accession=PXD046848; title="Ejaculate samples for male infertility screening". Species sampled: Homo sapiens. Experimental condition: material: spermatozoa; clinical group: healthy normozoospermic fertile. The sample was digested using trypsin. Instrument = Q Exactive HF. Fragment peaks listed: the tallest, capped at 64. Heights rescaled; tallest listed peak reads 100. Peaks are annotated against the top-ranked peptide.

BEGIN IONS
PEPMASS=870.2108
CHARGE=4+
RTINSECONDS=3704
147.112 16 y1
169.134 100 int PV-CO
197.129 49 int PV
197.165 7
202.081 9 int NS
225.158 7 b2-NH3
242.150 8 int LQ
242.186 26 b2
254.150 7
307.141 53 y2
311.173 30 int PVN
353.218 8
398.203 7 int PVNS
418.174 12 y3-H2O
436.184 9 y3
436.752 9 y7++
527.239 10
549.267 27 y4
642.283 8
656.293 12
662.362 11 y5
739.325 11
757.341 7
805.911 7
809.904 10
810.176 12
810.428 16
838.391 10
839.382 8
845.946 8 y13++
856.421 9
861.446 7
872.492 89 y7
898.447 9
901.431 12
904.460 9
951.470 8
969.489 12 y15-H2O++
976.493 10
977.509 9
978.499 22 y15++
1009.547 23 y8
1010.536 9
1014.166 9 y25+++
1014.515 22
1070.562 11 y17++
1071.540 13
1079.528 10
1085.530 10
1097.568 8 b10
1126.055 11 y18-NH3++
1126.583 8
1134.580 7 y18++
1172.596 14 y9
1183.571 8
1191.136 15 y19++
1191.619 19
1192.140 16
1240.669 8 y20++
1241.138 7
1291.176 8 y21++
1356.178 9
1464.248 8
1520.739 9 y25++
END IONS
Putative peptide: LKPVNSEETVLQALHQYNLQYHPLILEC(+57.02)K (prob. 99%)
Mods: carbamidomethylation on C28
Formula: C157H249N41O46S
Theoretical neutral mass: 3476.8126 Da
Precursor mass error: +0.4 ppm
Explained intensity: 65%
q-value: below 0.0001
Protein's organism: Homo sapiens
Measured neutral mass: 3476.814 Da
Order not fixed by the main ion series: L1-K2, P3-V4, N5-E8, A13-L14, H15-Q16, Y17-Q20, P23-L24